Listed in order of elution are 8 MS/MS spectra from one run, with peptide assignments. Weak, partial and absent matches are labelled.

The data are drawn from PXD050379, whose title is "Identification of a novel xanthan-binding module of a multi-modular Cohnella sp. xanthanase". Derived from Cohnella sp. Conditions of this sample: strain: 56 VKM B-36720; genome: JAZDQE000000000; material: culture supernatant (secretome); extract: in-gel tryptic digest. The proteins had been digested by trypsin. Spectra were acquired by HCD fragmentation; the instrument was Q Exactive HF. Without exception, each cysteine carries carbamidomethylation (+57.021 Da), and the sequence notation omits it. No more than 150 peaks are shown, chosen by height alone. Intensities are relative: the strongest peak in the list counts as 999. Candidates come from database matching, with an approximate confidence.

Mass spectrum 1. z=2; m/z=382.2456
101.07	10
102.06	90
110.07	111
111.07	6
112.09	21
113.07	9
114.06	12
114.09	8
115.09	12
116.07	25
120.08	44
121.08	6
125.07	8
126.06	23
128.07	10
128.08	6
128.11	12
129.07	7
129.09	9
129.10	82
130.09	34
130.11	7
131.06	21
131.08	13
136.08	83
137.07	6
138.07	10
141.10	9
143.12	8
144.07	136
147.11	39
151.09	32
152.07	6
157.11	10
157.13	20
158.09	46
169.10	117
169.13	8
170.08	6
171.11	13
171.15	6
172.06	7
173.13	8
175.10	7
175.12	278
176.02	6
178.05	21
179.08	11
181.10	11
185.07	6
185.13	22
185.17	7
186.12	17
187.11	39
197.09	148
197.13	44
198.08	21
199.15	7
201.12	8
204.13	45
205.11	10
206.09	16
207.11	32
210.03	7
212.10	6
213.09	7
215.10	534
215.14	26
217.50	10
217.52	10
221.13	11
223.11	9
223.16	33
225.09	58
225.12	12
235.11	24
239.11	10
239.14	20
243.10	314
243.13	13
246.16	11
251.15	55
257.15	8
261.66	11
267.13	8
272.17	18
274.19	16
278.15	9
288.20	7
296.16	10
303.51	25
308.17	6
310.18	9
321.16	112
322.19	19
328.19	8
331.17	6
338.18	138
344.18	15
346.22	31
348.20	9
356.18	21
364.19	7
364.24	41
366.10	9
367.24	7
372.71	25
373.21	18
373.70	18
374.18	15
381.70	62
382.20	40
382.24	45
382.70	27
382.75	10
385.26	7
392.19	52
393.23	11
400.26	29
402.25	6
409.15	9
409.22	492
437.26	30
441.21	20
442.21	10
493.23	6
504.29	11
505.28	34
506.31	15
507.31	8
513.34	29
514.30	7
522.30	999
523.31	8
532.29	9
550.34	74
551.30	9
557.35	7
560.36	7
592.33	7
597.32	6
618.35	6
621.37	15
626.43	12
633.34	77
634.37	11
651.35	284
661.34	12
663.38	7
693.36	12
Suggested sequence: HLLPVGK
Confidence in the match: 0.70
Marked peaks:
| m/z | ion |
|---|---|
| 110.07 | imm H |
| 129.10 | y1-H2O |
| 251.15 | b2 |
| 204.13 | y2 |
| 382.24 | parent 2+ |
| 364.24 | b3 |
| 147.11 | y1 |
| 187.11 | y2-NH3 |
| 130.09 | y1-NH3 |
| 223.16 | a2 |
| 346.22 | b3-H2O |
| 513.34 | y5 |
| 400.26 | y4 |
| 186.12 | y2-H2O |
| 626.43 | y6 |
| 130.11 | y1-H2O isotope |
| 560.36 | b5 |
| 111.07 | imm H isotope |

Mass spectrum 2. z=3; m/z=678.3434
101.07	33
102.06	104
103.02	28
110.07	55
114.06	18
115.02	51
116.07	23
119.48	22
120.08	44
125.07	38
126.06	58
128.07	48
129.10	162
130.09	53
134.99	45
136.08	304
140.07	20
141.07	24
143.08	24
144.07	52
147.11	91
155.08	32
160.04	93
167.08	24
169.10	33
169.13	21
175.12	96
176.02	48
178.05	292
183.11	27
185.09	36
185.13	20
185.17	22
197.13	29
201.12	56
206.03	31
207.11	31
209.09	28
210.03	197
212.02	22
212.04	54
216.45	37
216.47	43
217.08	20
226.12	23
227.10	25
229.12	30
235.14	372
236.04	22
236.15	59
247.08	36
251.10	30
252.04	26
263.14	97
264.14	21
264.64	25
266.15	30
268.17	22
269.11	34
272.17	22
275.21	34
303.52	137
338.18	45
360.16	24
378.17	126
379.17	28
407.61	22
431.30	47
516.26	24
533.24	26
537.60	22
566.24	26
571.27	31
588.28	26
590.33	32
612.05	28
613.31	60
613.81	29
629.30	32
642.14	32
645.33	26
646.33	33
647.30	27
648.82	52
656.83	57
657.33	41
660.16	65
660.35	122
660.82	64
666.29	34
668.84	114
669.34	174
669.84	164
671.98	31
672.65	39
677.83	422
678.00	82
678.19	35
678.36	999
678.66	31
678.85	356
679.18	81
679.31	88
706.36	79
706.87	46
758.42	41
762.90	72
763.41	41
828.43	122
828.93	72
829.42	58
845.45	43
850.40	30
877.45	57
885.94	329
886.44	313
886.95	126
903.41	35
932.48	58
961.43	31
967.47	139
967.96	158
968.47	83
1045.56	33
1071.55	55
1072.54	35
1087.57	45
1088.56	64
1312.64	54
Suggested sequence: VYDMIVSHGVEEQN(+0.98)GVKK
Confidence in the match: 0.95
Alternative assignments: VYDMIVSHGVEEQ(+0.98)NGVKK (prob. 0.05)
Molecular formula: C88H141N23O30S | Precursor mass error: +7.3 ppm
Marked peaks, taking the likeliest candidate:
| m/z | ion |
|---|---|
| 235.14 | a2 |
| 885.94 | y16 2+ |
| 886.44 | y16 2+ isotope |
| 136.08 | imm Y |
| 129.10 | y1-H2O |
| 967.47 | y17 2+ |
| 378.17 | b3 |
| 886.95 | y16 2+ 2nd isotope |
| 828.43 | y15 2+ |
| 102.06 | imm E |
| 263.14 | b2 |
| 147.11 | y1 |
| 706.36 | y13 2+ |
| 828.93 | y15 2+ isotope |
| 762.90 | y14 2+ |
| 1088.56 | y10 |
| 613.31 | y11 2+ |
| 236.15 | a2 isotope |
| 829.42 | y15 2+ 2nd isotope |
| 932.48 | y8 |
| 656.83 | y12 2+ |
| 110.07 | imm H |
| 1312.64 | y12 |
| 130.09 | y1-NH3 |
| 431.30 | y4 |
| 706.87 | y13 2+ isotope |
| 763.41 | y14 2+ isotope |
| 657.33 | y12 2+ isotope |
| 275.21 | y2 |
| 101.07 | imm Q |
| 613.81 | y11 2+ isotope |
| 379.17 | b3 isotope |
| 360.16 | b3-H2O |
| 264.14 | b2 isotope |

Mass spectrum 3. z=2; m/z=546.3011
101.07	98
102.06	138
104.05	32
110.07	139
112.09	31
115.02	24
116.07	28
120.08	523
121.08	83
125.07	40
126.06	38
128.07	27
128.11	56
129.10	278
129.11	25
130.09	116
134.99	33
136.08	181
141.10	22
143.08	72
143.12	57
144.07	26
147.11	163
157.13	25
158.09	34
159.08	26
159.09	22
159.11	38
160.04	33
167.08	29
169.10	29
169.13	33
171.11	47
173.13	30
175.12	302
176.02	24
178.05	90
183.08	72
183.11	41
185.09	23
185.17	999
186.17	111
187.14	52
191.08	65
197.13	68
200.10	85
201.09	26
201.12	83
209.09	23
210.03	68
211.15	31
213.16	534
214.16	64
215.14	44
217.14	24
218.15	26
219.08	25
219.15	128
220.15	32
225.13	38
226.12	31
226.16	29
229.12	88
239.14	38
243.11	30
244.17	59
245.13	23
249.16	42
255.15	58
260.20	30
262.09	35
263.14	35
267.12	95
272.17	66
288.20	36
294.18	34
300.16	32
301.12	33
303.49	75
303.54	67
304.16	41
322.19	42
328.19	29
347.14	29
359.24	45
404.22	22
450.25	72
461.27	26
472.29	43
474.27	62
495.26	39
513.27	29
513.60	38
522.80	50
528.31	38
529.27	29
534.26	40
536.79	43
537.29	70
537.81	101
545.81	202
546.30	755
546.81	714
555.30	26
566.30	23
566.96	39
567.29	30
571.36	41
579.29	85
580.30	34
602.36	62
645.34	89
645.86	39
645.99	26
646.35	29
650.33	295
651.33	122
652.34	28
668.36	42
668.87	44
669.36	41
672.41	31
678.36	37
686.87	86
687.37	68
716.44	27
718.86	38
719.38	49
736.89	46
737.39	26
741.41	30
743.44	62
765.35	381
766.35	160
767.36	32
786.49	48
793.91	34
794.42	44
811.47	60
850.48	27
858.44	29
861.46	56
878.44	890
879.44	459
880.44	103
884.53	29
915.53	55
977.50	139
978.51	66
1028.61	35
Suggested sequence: IVLDAEQFR as its M+1 isotope
Confidence in the match: 0.99
Molecular formula: C49H79N13O15
Marked peaks:
| m/z | ion |
|---|---|
| 185.17 | a2 |
| 878.44 | y7 |
| 213.16 | b2 |
| 120.08 | imm F |
| 879.44 | y7 isotope |
| 765.35 | y6 |
| 175.12 | y1 |
| 650.33 | y5 |
| 766.35 | y6 isotope |
| 977.50 | y8 |
| 102.06 | imm E |
| 651.33 | y5 isotope |
| 186.17 | a2 isotope |
| 880.44 | y7 2nd isotope |
| 101.07 | imm Q |
| 229.12 | internal-LD |
| 579.29 | y4 |
| 121.08 | imm F isotope |
| 201.12 | internal-LD-CO |
| 183.08 | internal-AE-H2O |
| 450.25 | y3 |
| 537.29 | parent-NH3 2+ |
| 978.51 | y8 isotope |
| 214.16 | b2 isotope |
| 536.79 | parent-H2O 2+ |
| 322.19 | y2 |
| 158.09 | y1-NH3 |
| 580.30 | y4 isotope |
| 767.36 | y6 2nd isotope |
| 112.09 | imm R-NH3 |
| 328.19 | internal-VLD |
| 201.09 | internal-AE |
| 129.11 | imm R |

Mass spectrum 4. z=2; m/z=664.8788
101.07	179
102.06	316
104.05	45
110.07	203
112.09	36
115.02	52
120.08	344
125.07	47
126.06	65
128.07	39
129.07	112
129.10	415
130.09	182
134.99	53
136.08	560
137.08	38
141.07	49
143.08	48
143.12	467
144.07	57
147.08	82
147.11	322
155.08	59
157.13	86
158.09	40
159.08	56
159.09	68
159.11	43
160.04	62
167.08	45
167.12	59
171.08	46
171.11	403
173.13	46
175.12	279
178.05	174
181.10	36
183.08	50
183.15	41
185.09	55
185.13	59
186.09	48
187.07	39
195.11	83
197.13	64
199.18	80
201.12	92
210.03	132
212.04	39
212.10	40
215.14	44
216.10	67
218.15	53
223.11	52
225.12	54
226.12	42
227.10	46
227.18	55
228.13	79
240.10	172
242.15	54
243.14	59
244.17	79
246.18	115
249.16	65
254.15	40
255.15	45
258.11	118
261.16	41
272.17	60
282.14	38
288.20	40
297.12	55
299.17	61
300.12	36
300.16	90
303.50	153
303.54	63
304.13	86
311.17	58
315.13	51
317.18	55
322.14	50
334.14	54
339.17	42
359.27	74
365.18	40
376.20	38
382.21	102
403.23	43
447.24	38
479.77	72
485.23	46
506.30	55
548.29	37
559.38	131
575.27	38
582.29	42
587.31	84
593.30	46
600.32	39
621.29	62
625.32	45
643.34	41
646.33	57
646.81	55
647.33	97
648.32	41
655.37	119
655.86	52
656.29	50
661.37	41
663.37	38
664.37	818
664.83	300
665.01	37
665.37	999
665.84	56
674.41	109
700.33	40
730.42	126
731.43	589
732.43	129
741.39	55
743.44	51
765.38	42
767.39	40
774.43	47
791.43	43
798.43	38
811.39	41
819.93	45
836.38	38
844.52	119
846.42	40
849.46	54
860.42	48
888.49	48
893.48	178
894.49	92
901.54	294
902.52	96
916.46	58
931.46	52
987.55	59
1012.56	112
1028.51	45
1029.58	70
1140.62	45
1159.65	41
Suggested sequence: GIEQGIGN(+0.98)SILVK
Confidence in the match: 0.99
Molecular formula: C58H101N15O20 | Precursor mass error: +6.3 ppm
Marked peaks:
| m/z | ion |
|---|---|
| 731.43 | y7 |
| 143.12 | a2 |
| 129.10 | y1-H2O |
| 171.11 | b2 |
| 147.11 | y1 |
| 102.06 | imm E |
| 901.54 | y9 |
| 130.09 | y1-NH3 |
| 101.07 | imm Q |
| 559.38 | y5 |
| 732.43 | y7 isotope |
| 844.52 | y8 |
| 246.18 | y2 |
| 674.41 | y6 |
| 300.16 | b3 |
| 228.13 | internal-GIG |
| 359.27 | y3 |
| 299.17 | internal-QGI |
| 506.30 | y10-H2O 2+ |
| 297.12 | internal-EQG-H2O |
| 315.13 | internal-EQG |
| 485.23 | b5 |
| 1140.62 | y11-H2O |
| 282.14 | b3-H2O |

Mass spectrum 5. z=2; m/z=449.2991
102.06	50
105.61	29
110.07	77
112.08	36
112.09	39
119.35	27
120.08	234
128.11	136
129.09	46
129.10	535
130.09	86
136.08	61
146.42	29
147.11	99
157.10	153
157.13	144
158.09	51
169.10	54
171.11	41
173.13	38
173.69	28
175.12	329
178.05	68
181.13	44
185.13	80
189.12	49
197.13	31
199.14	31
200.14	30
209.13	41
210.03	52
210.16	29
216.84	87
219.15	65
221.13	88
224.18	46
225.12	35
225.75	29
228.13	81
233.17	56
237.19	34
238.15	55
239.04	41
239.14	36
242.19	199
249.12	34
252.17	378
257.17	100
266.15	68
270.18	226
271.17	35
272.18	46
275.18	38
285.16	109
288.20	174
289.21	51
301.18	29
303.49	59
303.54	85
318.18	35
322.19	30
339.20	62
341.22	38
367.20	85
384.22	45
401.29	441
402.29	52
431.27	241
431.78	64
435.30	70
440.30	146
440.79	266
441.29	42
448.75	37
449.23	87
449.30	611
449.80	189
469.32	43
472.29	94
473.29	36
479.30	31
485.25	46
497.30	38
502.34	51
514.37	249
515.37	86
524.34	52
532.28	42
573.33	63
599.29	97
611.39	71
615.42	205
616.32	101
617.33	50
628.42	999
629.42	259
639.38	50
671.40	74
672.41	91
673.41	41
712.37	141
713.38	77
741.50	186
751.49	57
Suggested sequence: (+27.99)-KINILIR
Confidence in the match: 0.80
Alternative assignments: K(+27.99)INILIR (prob. 0.05)
Marked peaks, taking the likeliest candidate:
| m/z | ion |
|---|---|
| 628.42 | y5 |
| 129.10 | a1 |
| 401.29 | y3 |
| 252.17 | b2-H2O |
| 175.12 | y1 |
| 440.79 | parent-NH3 2+ |
| 629.42 | y5 isotope |
| 514.37 | y4 |
| 270.18 | b2 |
| 242.19 | a2 |
| 741.50 | y6 |
| 288.20 | y2 |
| 157.10 | b1 |
| 440.30 | parent-H2O 2+ |
| 515.37 | y4 isotope |
| 367.20 | b3-NH3 |
| 228.13 | internal-IN |
| 611.39 | y5-NH3 |
| 402.29 | y3 isotope |
| 289.21 | y2 isotope |
| 158.09 | y1-NH3 |
| 441.29 | parent-NH3 2+ isotope |
| 112.09 | imm R-NH3 |
| 497.30 | b4 |
| 341.22 | internal-INI |
| 271.17 | y2-NH3 |
| 479.30 | b4-H2O |
| 200.14 | internal-IN-CO |

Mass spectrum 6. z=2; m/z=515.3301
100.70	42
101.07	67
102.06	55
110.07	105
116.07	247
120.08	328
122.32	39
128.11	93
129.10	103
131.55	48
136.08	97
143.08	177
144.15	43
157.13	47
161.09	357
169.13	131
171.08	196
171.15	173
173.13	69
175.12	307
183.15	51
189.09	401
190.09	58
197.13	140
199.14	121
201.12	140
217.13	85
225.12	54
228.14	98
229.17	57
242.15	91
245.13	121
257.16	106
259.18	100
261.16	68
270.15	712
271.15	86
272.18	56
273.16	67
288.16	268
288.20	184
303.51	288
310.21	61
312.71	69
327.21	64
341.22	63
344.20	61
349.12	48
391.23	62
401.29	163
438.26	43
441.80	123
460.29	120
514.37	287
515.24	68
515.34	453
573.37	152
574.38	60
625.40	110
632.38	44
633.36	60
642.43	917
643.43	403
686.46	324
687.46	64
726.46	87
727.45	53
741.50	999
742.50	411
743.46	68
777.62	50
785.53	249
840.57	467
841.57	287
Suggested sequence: STVVQLLLR as its M+1 isotope
Confidence in the match: 0.99
Molecular formula: C46H85N13O13
Marked peaks:
| m/z | ion |
|---|---|
| 741.50 | y6 |
| 642.43 | y5 |
| 270.15 | b3-H2O |
| 840.57 | y7 |
| 742.50 | y6 isotope |
| 643.43 | y5 isotope |
| 189.09 | b2 |
| 161.09 | a2 |
| 175.12 | y1 |
| 841.57 | y7 isotope |
| 288.16 | b3 |
| 171.08 | b2-H2O |
| 288.20 | y2 |
| 171.15 | internal-VV-CO |
| 401.29 | y3 |
| 201.12 | internal-TV |
| 199.14 | internal-VV |
| 625.40 | y5-NH3 |
| 228.14 | internal-VQ |
| 242.15 | internal-QL |
| 271.15 | b3-H2O isotope |
| 173.13 | internal-TV-CO |
| 101.07 | imm Q |
| 341.22 | internal-VQL |
| 190.09 | b2 isotope |

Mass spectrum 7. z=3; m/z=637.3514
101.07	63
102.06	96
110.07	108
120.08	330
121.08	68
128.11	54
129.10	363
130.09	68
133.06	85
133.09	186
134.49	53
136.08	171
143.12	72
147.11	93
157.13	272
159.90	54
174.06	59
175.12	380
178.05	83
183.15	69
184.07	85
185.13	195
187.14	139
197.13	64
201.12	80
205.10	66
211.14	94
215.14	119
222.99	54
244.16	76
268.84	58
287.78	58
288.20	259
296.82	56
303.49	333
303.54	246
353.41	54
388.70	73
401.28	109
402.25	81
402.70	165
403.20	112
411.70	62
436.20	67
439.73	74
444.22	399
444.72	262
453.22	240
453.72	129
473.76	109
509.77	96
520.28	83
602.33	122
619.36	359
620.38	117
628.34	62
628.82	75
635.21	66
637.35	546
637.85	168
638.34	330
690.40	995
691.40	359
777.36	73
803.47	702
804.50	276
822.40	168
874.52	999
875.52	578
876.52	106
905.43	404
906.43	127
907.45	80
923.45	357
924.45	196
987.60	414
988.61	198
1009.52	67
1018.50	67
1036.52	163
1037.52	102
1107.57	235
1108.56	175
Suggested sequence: KYEVSNTTIAIAW(+31.99)LLR
Confidence in the match: 0.90
Molecular formula: C87H140N22O26 | Precursor mass error: +0.8 ppm
Marked peaks:
| m/z | ion |
|---|---|
| 874.52 | y7 |
| 690.40 | y5 |
| 803.47 | y6 |
| 875.52 | y7 isotope |
| 987.60 | y8 |
| 905.43 | b8-H2O |
| 175.12 | y1 |
| 619.36 | y4 |
| 691.40 | y5 isotope |
| 923.45 | b8 |
| 157.13 | internal-IA-CO |
| 288.20 | y2 |
| 453.22 | b8-H2O 2+ |
| 1107.57 | b10 |
| 988.61 | y8 isotope |
| 924.45 | b8 isotope |
| 185.13 | internal-IA |
| 136.08 | imm Y |
| 822.40 | b7 |
| 402.70 | b7-H2O 2+ |
| 1036.52 | b9 |
| 187.14 | internal-TI-CO |
| 453.72 | b8-H2O 2+ isotope |
| 906.43 | b8-H2O isotope |
| 602.33 | y4-NH3 |
| 215.14 | internal-TI |
| 403.20 | internal-IAW(+31.99) |
| 401.28 | y3 |
| 876.52 | y7 2nd isotope |
| 1037.52 | b9 isotope |
| 102.06 | imm E |
| 509.77 | b9-H2O 2+ |
| 520.28 | b4 |
| 402.25 | y6 2+ |
| 197.13 | internal-TI-H2O |
| 411.70 | b7 2+ |

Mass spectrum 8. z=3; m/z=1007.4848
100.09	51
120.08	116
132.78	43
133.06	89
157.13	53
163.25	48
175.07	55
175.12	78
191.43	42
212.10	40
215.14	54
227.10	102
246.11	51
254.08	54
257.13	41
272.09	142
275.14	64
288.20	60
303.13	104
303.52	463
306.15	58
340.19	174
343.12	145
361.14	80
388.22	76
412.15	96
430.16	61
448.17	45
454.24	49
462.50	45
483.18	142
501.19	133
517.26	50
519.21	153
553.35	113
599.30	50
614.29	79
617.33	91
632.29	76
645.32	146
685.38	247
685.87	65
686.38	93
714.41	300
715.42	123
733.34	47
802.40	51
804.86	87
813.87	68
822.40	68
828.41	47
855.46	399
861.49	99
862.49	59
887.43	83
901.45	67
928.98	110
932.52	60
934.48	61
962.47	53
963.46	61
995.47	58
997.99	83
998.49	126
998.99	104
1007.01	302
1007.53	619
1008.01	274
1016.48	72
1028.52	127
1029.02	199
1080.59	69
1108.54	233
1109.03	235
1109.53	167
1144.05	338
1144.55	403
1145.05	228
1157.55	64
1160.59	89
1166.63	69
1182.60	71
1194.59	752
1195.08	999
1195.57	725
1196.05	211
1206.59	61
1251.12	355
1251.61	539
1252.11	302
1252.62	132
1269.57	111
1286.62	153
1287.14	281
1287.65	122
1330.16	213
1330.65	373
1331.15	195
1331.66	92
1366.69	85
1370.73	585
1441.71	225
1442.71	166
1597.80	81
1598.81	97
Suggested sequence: DSSASAITACGLLEIASQLDESDPERQR as its M+1 isotope
Confidence in the match: 0.90
Molecular formula: C122H203N37O50S
Marked peaks:
| m/z | ion |
|---|---|
| 1195.08 | y21 2+ isotope |
| 1194.59 | y21 2+ |
| 1144.55 | y20 2+ isotope |
| 1251.12 | y22 2+ |
| 1144.05 | y20 2+ |
| 685.38 | y5 |
| 1108.54 | y19 2+ |
| 1145.05 | y20 2+ 2nd isotope |
| 1330.16 | y24 2+ |
| 1029.02 | y18 2+ isotope |
| 519.21 | b6 |
| 1286.62 | y23 2+ |
| 343.12 | b4-H2O |
| 272.09 | b3-H2O |
| 501.19 | b6-H2O |
| 1028.52 | y18 2+ |
| 686.38 | y5 isotope |
| 887.43 | y7 |
| 361.14 | b4 |
| 614.29 | b7-H2O |
| 175.12 | y1 |
| 632.29 | b7 |
| 1016.48 | y8 |
| 822.40 | y14 2+ |
| 934.48 | y16-H2O 2+ |
| 430.16 | b5-H2O |
| 175.07 | a2 |
| 246.11 | internal-SSA |
| 733.34 | b8 |
| 448.17 | b5 |